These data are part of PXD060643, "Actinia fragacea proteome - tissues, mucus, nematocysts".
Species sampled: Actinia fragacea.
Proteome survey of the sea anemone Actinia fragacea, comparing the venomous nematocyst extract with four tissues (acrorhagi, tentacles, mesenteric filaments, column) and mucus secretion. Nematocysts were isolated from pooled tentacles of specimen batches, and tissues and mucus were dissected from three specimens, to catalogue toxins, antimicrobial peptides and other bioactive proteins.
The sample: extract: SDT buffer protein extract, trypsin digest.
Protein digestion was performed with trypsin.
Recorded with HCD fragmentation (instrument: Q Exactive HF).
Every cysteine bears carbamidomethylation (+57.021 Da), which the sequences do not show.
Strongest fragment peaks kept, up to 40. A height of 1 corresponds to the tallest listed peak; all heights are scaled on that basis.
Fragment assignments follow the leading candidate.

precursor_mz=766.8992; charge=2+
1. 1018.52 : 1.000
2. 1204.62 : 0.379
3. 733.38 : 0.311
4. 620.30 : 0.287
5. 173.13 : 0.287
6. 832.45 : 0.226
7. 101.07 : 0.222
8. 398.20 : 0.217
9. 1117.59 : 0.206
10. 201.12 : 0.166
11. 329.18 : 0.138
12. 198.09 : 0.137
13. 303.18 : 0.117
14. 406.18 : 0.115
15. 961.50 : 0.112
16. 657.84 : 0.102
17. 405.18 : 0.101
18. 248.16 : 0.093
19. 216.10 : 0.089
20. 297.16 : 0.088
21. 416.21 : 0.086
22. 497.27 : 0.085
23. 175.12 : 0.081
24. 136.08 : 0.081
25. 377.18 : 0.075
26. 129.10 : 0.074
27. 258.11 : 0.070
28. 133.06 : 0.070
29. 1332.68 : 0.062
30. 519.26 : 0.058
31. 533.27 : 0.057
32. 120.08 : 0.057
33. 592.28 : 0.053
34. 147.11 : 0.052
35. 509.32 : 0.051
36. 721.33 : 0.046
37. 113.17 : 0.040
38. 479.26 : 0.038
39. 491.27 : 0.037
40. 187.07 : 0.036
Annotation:
y1 +R: 175.12
y2 +Q: 303.18
y4 +TE: 533.27
y5 +S: 620.30
y6 +I: 733.38
y7 +V: 832.45
y8 +E: 961.50
y9 +G: 1018.52
y10 +V: 1117.59
y11 +S: 1204.62
y12 +Q: 1332.68
b2 +SI: 201.12
b3 +Q: 329.18
b4 +S: 416.21
y12-H2O++: 657.84
b4-H2O: 398.20
b5-H2O: 497.27
a2: 173.13
GE internal: 187.07
QS-H2O internal: 198.09
QS internal: 216.10
EQ internal: 258.11
imm. Q: 101.07
Best match: SIQSVGEVISTEQR - 0.99
Share of listed intensity explained: 80%
Source protein: phenylalanine--tRNA ligase (LOC116287962, A0A6P8HDA5)